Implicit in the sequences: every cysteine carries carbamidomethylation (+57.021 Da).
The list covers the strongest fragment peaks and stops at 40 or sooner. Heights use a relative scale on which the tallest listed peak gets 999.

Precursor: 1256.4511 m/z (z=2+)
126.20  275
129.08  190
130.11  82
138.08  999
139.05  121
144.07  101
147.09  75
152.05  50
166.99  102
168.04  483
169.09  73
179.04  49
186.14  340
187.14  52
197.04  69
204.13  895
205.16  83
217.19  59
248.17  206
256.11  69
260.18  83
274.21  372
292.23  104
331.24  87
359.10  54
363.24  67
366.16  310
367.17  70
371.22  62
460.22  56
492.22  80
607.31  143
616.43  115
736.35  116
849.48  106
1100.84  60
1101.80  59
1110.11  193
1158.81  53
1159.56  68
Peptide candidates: no confident match
Neutral mass: 2510.888 Da

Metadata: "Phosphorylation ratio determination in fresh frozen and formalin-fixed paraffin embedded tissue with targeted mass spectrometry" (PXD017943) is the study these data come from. The sample was sourced from Homo sapiens. Conditions of this sample: material: fresh frozen brain tissue; clinical group: normal brain. Acquisition instrument: Orbitrap Fusion Lumos. Fragment tolerance: 0.5 m/z.